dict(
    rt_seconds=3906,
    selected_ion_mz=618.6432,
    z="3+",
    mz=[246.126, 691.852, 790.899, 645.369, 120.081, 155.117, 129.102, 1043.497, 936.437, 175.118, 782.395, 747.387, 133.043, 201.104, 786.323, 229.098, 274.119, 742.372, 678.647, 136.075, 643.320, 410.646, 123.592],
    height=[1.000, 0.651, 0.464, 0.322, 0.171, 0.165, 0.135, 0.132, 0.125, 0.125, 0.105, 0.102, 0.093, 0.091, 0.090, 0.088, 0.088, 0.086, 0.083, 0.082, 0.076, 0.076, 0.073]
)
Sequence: C[+57.0215]LPTPK[+114.0429]C[+57.0215]HTPPLYR
Confidence in the match: 0.99
Modified residues: carbamidomethylation on C1, a diglycine remnant of ubiquitin on K6 and carbamidomethylation on C7
Calculated monoisotopic mass: 1852.9076 Da
Cleavages seen: 7 of 13
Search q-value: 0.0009
Protein's organism: Homo sapiens
Measured neutral mass: 1852.908 Da
Residues the ladder does not order: C1-L2, C7-T9, P10-Y13
Matched peaks:
175.118	y1+
645.369	y5+
1043.497	y8+
643.320	y9++
691.852	y10++
742.372	y11++
790.899	y12++
274.119	b2+
782.395	y12-NH3++
133.043	a1+
246.126	a2+
136.075	immonium Y

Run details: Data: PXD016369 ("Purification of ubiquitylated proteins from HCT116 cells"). The sample was taken from Homo sapiens. The sample: strain: HCT116; material: cells; health: colon carcinoma; treatment: untreated; dose: 0 M; time: 0 min; extract: di-Gly peptide enrichment of TUBE-captured ubiquitylated proteins. Proteolysis: trypsin. Instrument: Q Exactive.